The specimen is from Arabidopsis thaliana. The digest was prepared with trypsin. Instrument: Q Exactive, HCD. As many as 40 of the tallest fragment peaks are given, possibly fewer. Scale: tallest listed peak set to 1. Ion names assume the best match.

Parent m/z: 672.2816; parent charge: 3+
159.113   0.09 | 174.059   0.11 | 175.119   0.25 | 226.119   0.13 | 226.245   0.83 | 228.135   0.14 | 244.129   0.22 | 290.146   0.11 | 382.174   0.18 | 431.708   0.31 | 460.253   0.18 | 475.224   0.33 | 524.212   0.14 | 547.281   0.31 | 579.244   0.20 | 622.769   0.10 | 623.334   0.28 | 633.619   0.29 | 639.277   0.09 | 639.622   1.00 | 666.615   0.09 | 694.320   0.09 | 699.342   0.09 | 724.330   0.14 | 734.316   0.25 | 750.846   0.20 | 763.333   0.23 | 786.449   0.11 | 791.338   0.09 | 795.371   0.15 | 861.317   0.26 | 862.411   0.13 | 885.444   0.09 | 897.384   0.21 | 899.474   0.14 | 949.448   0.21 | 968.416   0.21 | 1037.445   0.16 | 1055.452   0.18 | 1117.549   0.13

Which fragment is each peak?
[(174.059, "b1"), (175.119, "y1"), (244.129, "internal-DK"), (290.146, "y2"), (382.174, "y7-H3PO4++"), (431.708, "y8-H3PO4++"), (460.253, "y4"), (475.224, "y9-H3PO4++"), (524.212, "y9++"), (547.281, "y5"), (639.277, "internal-PYGYAS"), (639.622, "precursor-H3PO4+++"), (694.320, "y6"), (734.316, "b6"), (750.846, "y14-H3PO4++"), (763.333, "y7-H3PO4"), (861.317, "y7"), (862.411, "y8-H3PO4"), (897.384, "b7"), (949.448, "y9-H3PO4"), (968.416, "b8"), (1037.445, "b9-H2O"), (1055.452, "b9")]

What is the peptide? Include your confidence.
(+42.01)-MDKPYGYASVS(+79.97)M(+15.99)SGIDR (very high)

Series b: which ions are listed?
b1, b6, b7, b8 and b9.

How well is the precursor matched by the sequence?
m/z calculated: 672.2811. Resulting error: +0.8 ppm.

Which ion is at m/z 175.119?
It is y1 at m/z 175.119: the last residue (R), charge 1+.

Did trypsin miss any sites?
It has none.